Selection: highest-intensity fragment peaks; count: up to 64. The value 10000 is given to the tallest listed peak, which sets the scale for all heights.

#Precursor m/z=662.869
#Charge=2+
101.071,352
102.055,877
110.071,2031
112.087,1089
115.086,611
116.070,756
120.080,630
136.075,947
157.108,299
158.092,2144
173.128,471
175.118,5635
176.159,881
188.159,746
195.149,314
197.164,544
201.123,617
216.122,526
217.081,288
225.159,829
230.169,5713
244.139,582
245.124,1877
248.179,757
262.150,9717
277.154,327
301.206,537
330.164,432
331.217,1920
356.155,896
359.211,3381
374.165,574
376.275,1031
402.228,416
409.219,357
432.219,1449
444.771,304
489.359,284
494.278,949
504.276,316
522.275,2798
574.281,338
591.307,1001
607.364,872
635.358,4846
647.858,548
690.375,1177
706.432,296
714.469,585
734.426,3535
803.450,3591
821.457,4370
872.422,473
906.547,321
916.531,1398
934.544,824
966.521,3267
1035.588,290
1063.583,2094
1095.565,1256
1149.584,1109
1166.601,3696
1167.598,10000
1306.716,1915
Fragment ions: y1 +R 175.12 | y2 +S 262.15 | y4 +IE 504.28 | y5 +S 591.31 | y6 +V 690.38 | y8 +YL 966.52 | b1 +(+229.16)-E 359.21 | b2 +Y 522.28 | b3 +L 635.36 | b4 +V 734.43 | b5 +S 821.46 | b6 +I 934.54 | b7 +E 1063.58 | y1-18 157.11 | y1-17 158.09 | y2-18 244.14 | y2-17 245.12 | y3-17 374.17 | y5-17 574.28 | b6-18 916.53 | a1 331.22 | a2 494.28 | a3 607.36 | a4 706.43 | a6 906.55 | a7 1035.59 | int(SI-28) 173.13 | int(SI) 201.12 | int(ES) 217.08 | int(YL) 277.15 | int(SIE) 330.16 | imm(E) 102.06 | imm(R-17) 112.09 | imm(Y) 136.08 | tag ion 230.17
Suggested sequence: (+229.16)-EYLVSIESR (99%)
Modifications: a TMT 6/10/11-plex tag on the N-terminus
Chemical formula: C56[13C]4H98N13[15N]O19
Explained intensity: 64%
Backbone bonds with an ion: 8 of 8
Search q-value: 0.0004
From protein: Pteridine reductase (NEMVEDRAFT_v1g203195, A7RWI1)
Species: Nematostella vectensis
Precursor neutral mass: 1323.723 Da
Order not fixed by the main ion series: none

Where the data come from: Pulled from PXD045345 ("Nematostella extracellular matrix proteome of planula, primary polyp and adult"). Derived from Nematostella vectensis. Recorded for this sample: material: decellularized mesoglea (extracellular matrix). For digestion, trypsin was used. Analysis was carried out on Q Exactive.